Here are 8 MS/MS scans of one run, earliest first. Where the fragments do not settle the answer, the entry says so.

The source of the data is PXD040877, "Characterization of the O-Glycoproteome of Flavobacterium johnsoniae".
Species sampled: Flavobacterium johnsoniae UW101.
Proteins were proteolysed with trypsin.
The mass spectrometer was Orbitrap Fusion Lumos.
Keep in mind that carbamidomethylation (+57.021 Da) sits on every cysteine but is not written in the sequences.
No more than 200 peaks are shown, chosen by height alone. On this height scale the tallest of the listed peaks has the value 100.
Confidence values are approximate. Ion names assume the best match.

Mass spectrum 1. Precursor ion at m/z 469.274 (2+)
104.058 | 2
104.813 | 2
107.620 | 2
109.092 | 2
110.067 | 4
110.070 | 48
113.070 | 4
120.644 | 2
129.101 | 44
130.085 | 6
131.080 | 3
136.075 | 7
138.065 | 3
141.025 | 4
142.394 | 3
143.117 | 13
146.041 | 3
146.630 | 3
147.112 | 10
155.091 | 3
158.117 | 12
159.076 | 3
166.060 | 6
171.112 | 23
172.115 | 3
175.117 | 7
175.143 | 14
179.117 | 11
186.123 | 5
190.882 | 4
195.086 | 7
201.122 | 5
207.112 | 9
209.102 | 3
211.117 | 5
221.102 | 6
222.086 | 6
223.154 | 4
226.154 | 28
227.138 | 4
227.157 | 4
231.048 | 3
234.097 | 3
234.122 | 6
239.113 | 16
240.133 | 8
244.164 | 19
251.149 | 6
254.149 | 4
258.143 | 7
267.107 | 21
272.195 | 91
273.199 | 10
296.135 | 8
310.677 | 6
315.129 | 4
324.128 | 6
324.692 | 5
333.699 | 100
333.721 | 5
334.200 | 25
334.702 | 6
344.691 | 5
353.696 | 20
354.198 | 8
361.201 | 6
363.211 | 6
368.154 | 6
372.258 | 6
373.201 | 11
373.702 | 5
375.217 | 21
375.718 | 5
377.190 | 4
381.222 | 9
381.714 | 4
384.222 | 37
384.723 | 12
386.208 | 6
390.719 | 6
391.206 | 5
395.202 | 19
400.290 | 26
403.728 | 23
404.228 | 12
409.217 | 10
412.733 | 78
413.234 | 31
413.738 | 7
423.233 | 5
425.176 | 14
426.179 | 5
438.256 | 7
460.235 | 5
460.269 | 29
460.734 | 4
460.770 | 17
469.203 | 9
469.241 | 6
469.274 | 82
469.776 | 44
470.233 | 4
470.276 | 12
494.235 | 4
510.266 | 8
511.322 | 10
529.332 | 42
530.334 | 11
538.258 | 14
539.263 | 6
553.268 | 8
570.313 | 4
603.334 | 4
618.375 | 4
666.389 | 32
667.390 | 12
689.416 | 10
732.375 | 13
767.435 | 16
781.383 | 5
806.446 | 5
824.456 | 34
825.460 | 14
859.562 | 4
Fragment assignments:
m/z 147.112: y1
m/z 244.164: y2
m/z 400.290: y3
m/z 529.332: y4
m/z 666.389: y5
m/z 333.699: y5^2
m/z 767.435: y6
m/z 384.222: y6^2
m/z 824.456: y7
m/z 412.733: y7^2
m/z 171.112: b2
m/z 409.217: b4
m/z 538.258: b5
m/z 129.101: y1-H2O
m/z 130.085: y1-NH3
m/z 226.154: y2-H2O
m/z 227.138: y2-NH3
m/z 511.322: y4-H2O
m/z 324.692: y5-H2O^2
m/z 375.217: y6-H2O^2
m/z 806.446: y7-H2O
m/z 403.728: y7-H2O^2
m/z 254.149: b3-H2O
m/z 391.206: b4-H2O
m/z 143.117: a2
m/z 381.222: a4
m/z 510.266: a5
m/z 460.269: p-H2O^2
m/z 469.274: p^2
m/z 131.080: internal GT-CO
m/z 159.076: internal GT
m/z 211.117: internal TH-CO
m/z 221.102: internal TH-H2O
m/z 239.113: internal TH
m/z 267.107: internal HE
m/z 296.135: internal GTH
m/z 368.154: internal THE
m/z 423.233: internal HEK(me2)
m/z 425.176: internal GTHE
m/z 110.070: immonium H
m/z 172.115: b2 iso1
m/z 227.157: y2-H2O iso1
m/z 334.200: y5^2 iso1
m/z 334.702: y5^2 iso2
m/z 375.718: y6-H2O^2 iso1
m/z 384.723: y6^2 iso1
m/z 404.228: y7-H2O^2 iso1
m/z 413.234: y7^2 iso1
m/z 413.738: y7^2 iso2
m/z 426.179: internal GTHE iso1
m/z 460.770: p-H2O^2 iso1
m/z 469.776: p^2 iso1
m/z 470.276: p^2 iso2
m/z 530.334: y4 iso1
m/z 539.263: b5 iso1
m/z 667.390: y5 iso1
m/z 825.460: y7 iso1
Top hit: LGTHEK(me2)PK
Estimated probability: 90%
Modified residues: dimethylation on K6 | Molecular formula: C42H72N12O12 | Species: Flavobacterium johnsoniae

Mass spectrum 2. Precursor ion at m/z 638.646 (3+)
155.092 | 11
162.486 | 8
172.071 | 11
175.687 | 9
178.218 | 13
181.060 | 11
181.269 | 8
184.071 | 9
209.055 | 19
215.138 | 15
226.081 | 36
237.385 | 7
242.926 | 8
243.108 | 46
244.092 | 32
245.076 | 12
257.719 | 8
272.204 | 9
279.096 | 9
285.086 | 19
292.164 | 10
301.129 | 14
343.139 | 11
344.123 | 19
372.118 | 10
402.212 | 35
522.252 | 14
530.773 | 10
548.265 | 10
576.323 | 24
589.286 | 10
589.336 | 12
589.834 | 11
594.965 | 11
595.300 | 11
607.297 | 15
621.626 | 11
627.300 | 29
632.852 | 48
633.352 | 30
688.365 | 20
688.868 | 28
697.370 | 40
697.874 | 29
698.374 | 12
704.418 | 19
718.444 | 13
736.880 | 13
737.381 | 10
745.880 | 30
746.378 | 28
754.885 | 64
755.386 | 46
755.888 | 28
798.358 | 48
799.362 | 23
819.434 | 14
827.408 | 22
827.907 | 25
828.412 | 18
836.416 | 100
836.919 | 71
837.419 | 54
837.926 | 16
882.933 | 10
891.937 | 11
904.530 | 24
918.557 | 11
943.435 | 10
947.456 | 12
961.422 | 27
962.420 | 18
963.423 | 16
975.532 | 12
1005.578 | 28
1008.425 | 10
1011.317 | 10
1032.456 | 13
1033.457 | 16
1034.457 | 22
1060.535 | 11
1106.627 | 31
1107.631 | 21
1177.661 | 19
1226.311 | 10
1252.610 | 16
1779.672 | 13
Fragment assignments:
m/z 576.323: y4
m/z 704.418: y5
m/z 904.530: y7
m/z 1005.578: y8
m/z 1106.627: y9
m/z 1177.661: y10
m/z 589.336: y10^2
m/z 632.852: y11^2
m/z 697.370: y12^2
m/z 754.885: y13^2
m/z 836.416: y14^2
m/z 243.108: b2
m/z 402.212: y3-H2O
m/z 688.365: y12-H2O^2
m/z 745.880: y13-H2O^2
m/z 827.408: y14-H2O^2
m/z 827.907: y14-NH3^2
m/z 891.937: y15-NH3^2
m/z 226.081: b2-NH3
m/z 245.076: internal DE
m/z 279.096: internal YD
m/z 589.834: y10^2 iso1
m/z 633.352: y11^2 iso1
m/z 688.868: y12-H2O^2 iso1
m/z 697.874: y12^2 iso1
m/z 698.374: y12^2 iso2
m/z 746.378: y13-H2O^2 iso1
m/z 755.386: y13^2 iso1
m/z 755.888: y13^2 iso2
m/z 828.412: y14-NH3^2 iso1
m/z 836.919: y14^2 iso1
m/z 837.419: y14^2 iso2
m/z 837.926: y14^2 iso3
m/z 1107.631: y9 iso1
Top hit: NQYDESATTSIKRW(ox)AK
Estimated probability: 55%

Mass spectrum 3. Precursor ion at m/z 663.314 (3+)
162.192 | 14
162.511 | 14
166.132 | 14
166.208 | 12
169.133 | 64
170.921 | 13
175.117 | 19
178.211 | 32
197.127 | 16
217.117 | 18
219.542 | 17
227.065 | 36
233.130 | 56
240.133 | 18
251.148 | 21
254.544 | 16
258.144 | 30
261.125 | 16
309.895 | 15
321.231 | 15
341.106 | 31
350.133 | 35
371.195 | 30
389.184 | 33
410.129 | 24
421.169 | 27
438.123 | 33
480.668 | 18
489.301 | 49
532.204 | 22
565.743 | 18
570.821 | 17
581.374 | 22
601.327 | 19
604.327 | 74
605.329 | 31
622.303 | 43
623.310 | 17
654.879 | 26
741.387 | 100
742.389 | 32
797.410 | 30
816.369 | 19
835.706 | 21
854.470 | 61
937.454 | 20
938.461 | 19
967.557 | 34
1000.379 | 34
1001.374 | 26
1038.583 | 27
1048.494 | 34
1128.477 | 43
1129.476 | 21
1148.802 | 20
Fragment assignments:
m/z 489.301: y4
m/z 604.327: y5
m/z 741.387: y6
m/z 371.195: y6^2
m/z 854.470: y7
m/z 967.557: y8
m/z 1038.583: y9
m/z 601.327: y10^2
m/z 258.144: y2-NH3
m/z 227.065: b2-H2O
m/z 341.106: b3-H2O
m/z 350.133: internal ADY
m/z 421.169: internal ADYA
m/z 605.329: y5 iso1
m/z 742.389: y6 iso1
Top hit: EDNNQADYAIIHN(deam)TLQK
Estimated probability: 85%
Modified residues: deamidation on N13 | Molecular formula: C84H130N24O32 | Species: Flavobacterium johnsoniae

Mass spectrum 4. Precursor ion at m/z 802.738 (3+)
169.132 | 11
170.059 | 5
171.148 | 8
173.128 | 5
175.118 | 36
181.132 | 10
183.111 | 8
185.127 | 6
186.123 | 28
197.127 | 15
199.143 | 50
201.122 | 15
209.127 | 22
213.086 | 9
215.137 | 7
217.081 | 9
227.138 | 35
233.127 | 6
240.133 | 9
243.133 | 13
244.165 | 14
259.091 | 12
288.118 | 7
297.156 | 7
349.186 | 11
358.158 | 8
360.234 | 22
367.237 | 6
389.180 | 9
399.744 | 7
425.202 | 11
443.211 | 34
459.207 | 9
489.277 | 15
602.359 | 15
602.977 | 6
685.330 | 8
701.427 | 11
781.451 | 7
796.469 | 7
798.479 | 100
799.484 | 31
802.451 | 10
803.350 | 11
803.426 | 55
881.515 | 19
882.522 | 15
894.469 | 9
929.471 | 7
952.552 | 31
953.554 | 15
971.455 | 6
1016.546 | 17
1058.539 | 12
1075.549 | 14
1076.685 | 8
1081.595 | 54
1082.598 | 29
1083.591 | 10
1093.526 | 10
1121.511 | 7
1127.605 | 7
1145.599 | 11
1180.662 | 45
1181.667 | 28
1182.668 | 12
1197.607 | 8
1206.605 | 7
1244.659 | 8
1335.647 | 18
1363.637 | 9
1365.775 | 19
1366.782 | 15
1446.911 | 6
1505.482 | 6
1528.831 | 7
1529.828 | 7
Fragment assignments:
m/z 175.118: y1
m/z 360.234: y3
m/z 489.277: y4
m/z 602.359: y5
m/z 701.427: y6
m/z 798.479: y7
m/z 399.744: y7^2
m/z 1016.546: y9
m/z 1145.599: y10
m/z 1244.659: y11
m/z 227.138: b2
m/z 443.211: b4
m/z 781.451: y7-NH3
m/z 881.515: y8-CH4SO
m/z 952.552: y9-CH4SO
m/z 1081.595: y10-CH4SO
m/z 1180.662: y11-CH4SO
m/z 1365.775: y13-CH4SO
m/z 1528.831: y14-CH4SO
m/z 209.127: b2-H2O
m/z 425.202: b4-H2O
m/z 199.143: a2
m/z 169.132: internal PV-CO
m/z 186.123: internal GK
m/z 197.127: internal PV
m/z 215.137: internal LE-CO
m/z 217.081: internal TD
m/z 243.133: internal LE
m/z 259.091: internal EE
m/z 288.118: internal ATD
m/z 349.186: internal YGK
m/z 358.158: internal DLE
m/z 459.207: internal TDLE
m/z 799.484: y7 iso1
m/z 882.522: y8-CH4SO iso1
m/z 953.554: y9-CH4SO iso1
m/z 1082.598: y10-CH4SO iso1
m/z 1181.667: y11-CH4SO iso1
m/z 1182.668: y11-CH4SO iso2
m/z 1366.782: y13-CH4SO iso1
m/z 1529.828: y14-CH4SO iso1
Top hit: (ac)-LATDLEEYGKVEAM(ox)PVLEGKR
Estimated probability: 85%
Modified residues: acetylation on the N-terminus and oxidation on M14 | Molecular formula: C105H172N26O36S | Species: Flavobacterium johnsoniae

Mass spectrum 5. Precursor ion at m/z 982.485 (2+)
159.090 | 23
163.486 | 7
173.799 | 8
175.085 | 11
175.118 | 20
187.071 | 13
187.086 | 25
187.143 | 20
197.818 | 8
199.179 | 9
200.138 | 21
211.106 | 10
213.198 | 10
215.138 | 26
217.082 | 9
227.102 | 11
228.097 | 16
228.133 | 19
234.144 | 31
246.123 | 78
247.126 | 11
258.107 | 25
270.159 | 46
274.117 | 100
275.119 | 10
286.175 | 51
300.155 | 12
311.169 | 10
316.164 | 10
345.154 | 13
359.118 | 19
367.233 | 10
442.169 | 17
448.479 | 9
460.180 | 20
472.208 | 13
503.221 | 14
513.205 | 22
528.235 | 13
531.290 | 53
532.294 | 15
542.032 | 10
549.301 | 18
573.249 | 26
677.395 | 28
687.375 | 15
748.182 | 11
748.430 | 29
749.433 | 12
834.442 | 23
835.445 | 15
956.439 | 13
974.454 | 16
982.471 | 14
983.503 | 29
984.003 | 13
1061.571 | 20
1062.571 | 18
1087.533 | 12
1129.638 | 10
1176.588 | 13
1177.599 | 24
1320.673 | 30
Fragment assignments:
m/z 234.144: y2
m/z 549.301: y4
m/z 677.395: y5
m/z 748.430: y6
m/z 1320.673: y11
m/z 274.117: b2
m/z 345.154: b3
m/z 460.180: b4
m/z 531.290: y4-H2O
m/z 442.169: b4-H2O
m/z 513.205: b5-H2O
m/z 246.123: a2
m/z 187.071: internal AD
m/z 187.143: internal LT-CO
m/z 200.138: internal AK
m/z 215.138: internal LT
m/z 217.082: internal TD
m/z 228.133: internal NI
m/z 258.107: internal ADA
m/z 286.175: internal ALT
m/z 300.155: internal DAL
m/z 316.164: internal W(ox)I
m/z 359.118: internal DEN
m/z 159.090: immonium W
m/z 247.126: a2 iso1
m/z 275.119: b2 iso1
m/z 532.294: y4-H2O iso1
m/z 749.433: y6 iso1
Top hit: SWADALTDENIAKW(ox)ISK
Estimated probability: 75%

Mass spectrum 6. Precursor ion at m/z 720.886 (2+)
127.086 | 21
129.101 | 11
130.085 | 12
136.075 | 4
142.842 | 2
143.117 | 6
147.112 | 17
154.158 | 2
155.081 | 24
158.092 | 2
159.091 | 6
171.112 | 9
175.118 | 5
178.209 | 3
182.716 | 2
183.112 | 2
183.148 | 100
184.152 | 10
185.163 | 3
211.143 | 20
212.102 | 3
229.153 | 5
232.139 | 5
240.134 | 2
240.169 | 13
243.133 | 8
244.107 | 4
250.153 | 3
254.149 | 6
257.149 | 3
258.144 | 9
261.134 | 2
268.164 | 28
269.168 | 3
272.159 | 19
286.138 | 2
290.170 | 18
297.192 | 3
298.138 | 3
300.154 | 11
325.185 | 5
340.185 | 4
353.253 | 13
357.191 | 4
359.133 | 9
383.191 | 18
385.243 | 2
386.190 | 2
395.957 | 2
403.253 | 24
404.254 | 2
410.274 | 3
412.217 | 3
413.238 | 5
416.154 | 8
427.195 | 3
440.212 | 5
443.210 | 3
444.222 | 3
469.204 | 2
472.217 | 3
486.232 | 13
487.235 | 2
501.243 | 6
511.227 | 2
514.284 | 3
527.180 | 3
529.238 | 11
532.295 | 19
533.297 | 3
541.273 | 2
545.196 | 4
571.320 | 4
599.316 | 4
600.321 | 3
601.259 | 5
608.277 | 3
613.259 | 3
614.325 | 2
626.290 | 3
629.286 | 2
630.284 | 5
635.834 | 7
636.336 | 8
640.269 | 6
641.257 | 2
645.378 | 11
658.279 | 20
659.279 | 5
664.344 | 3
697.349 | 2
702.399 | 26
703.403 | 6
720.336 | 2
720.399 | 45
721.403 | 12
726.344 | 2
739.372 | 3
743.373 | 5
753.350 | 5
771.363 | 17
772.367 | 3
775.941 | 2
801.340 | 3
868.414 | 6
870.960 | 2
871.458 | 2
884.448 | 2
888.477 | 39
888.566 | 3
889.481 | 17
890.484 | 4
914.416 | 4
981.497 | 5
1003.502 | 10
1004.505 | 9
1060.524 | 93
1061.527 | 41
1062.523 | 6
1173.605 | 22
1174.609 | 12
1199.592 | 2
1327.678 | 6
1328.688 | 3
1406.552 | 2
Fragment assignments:
m/z 147.112: y1
m/z 290.170: y2
m/z 403.253: y3
m/z 532.295: y4
m/z 645.378: y5
m/z 702.399: y6
m/z 888.477: y7
m/z 1003.502: y8
m/z 1060.524: y9
m/z 1173.605: y10
m/z 635.834: y11^2
m/z 1327.678: y12
m/z 664.344: y12^2
m/z 171.112: b2
m/z 268.164: b3
m/z 739.372: b7
m/z 129.101: y1-H2O
m/z 130.085: y1-NH3
m/z 272.159: y2-H2O
m/z 385.243: y3-H2O
m/z 514.284: y4-H2O
m/z 250.153: b3-H2O
m/z 143.117: a2
m/z 240.169: a3
m/z 127.086: internal GP-CO
m/z 155.081: internal GP
m/z 183.148: internal PI-CO
m/z 211.143: internal PI
m/z 229.153: internal IE(me)-CO
m/z 243.133: internal LE
m/z 244.107: internal WG
m/z 257.149: internal IE(me)
m/z 286.138: internal IGD
m/z 300.154: internal GLE
m/z 325.185: internal GPIG
m/z 357.191: internal WGL
m/z 359.133: internal GDW
m/z 383.191: internal PIGD
m/z 386.190: internal EIE(me)
m/z 413.238: internal GLEI
m/z 416.154: internal GDWG
m/z 472.217: internal IGDW
m/z 486.232: internal WGLE
m/z 626.290: internal PIGDWG
m/z 159.091: immonium W
m/z 184.152: internal PI-CO iso1
m/z 269.168: b3 iso1
m/z 404.254: y3 iso1
m/z 487.235: internal WGLE iso1
m/z 533.297: y4 iso1
m/z 636.336: y11^2 iso1
m/z 703.403: y6 iso1
m/z 889.481: y7 iso1
m/z 890.484: y7 iso2
m/z 1004.505: y8 iso1
m/z 1061.527: y9 iso1
m/z 1062.523: y9 iso2
m/z 1174.609: y10 iso1
m/z 1328.688: y12 iso1
Top hit: LGPIGDWGLEIE(me)K
Estimated probability: 90%
Modified residues: methylation on E12 | Molecular formula: C67H105N15O20 | Species: Flavobacterium johnsoniae

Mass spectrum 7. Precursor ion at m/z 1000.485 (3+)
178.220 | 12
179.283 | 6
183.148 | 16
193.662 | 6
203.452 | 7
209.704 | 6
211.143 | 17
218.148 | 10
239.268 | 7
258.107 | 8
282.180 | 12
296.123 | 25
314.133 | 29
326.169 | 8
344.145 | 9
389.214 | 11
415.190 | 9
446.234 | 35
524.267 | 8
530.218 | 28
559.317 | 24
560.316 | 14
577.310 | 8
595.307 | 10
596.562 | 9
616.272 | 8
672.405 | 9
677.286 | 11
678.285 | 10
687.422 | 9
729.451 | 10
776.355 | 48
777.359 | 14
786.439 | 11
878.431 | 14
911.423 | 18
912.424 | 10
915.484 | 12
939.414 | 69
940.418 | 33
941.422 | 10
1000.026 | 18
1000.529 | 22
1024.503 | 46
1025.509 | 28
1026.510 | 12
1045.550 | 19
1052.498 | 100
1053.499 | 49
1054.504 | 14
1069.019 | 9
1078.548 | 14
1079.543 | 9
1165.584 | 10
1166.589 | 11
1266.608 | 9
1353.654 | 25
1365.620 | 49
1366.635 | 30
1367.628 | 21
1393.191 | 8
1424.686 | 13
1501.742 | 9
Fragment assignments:
m/z 218.148: y2
m/z 389.214: y4
m/z 446.234: y5
m/z 559.317: y6
m/z 672.405: y7
m/z 786.439: y8
m/z 915.484: y9
m/z 1078.548: y10
m/z 1165.584: y11
m/z 1353.654: y13
m/z 1424.686: y14
m/z 415.190: b3
m/z 530.218: b4
m/z 677.286: b5
m/z 776.355: b6
m/z 939.414: b7
m/z 1052.498: b8
m/z 1365.620: b11
m/z 911.423: a7
m/z 1024.503: a8
m/z 183.148: internal LP-CO
m/z 211.143: internal LP
m/z 282.180: internal PLA
m/z 296.123: internal PTD-H2O
m/z 314.133: internal PTD
m/z 326.169: internal DPL
m/z 524.267: internal PTDPL
m/z 595.307: internal PTDPLA
m/z 560.316: y6 iso1
m/z 777.359: b6 iso1
m/z 912.424: a7 iso1
m/z 940.418: b7 iso1
m/z 941.422: b7 iso2
m/z 1025.509: a8 iso1
m/z 1026.510: a8 iso2
m/z 1053.499: b8 iso1
m/z 1054.504: b8 iso2
m/z 1079.543: y10 iso1
m/z 1166.589: y11 iso1
Top hit: RE(me)DDFVYLPTDPLASTSYENILGGNAK
Estimated probability: 80%
Also possible: RED(me)DFVYLPTDPLASTSYENILGGNAK (prob. 5%)
Species: Flavobacterium johnsoniae

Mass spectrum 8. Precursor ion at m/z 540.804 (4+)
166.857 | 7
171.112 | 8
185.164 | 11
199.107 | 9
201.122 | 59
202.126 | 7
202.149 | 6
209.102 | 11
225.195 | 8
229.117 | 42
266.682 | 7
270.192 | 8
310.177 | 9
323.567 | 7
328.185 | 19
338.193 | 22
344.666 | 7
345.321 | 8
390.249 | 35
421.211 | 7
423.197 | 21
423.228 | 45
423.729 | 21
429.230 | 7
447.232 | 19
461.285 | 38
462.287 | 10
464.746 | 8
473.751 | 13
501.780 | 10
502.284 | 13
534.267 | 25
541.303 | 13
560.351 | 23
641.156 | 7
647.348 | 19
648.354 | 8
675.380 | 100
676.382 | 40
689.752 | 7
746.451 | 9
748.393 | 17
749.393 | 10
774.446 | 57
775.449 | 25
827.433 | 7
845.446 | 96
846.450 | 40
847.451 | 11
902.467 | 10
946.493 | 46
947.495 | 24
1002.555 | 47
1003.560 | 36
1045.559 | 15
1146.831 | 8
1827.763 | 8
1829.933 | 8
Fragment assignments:
m/z 310.177: y2
m/z 447.232: y3
m/z 534.267: y4
m/z 647.348: y5
m/z 748.393: y6
m/z 845.446: y7
m/z 423.228: y7^2
m/z 946.493: y8
m/z 473.751: y8^2
m/z 1045.559: y9
m/z 390.249: b3
m/z 461.285: b4
m/z 560.351: b5
m/z 675.380: b6
m/z 338.193: b6^2
m/z 774.446: b7
m/z 1002.555: b9
m/z 501.780: b9^2
m/z 827.433: y7-H2O
m/z 464.746: y8-H2O^2
m/z 225.195: a2
m/z 746.451: a7
m/z 171.112: internal AV
m/z 199.107: internal TP
m/z 201.122: internal VT
m/z 209.102: internal HA
m/z 229.117: internal ID
m/z 328.185: internal DVI
m/z 423.197: internal HAVD
m/z 429.230: internal DIVT
m/z 202.126: internal VT iso1
m/z 423.729: y7^2 iso1
m/z 462.287: b4 iso1
m/z 648.354: y5 iso1
m/z 676.382: b6 iso1
m/z 749.393: y6 iso1
m/z 775.449: b7 iso1
m/z 846.450: y7 iso1
m/z 847.451: y7 iso2
m/z 947.495: y8 iso1
m/z 1003.560: b9 iso1
Top hit: (+26)-LIHAVDVIDIVTPTLSHYK
Estimated probability: 85%
Modified residues: an acetaldehyde adduct on the N-terminus | Species: Flavobacterium johnsoniae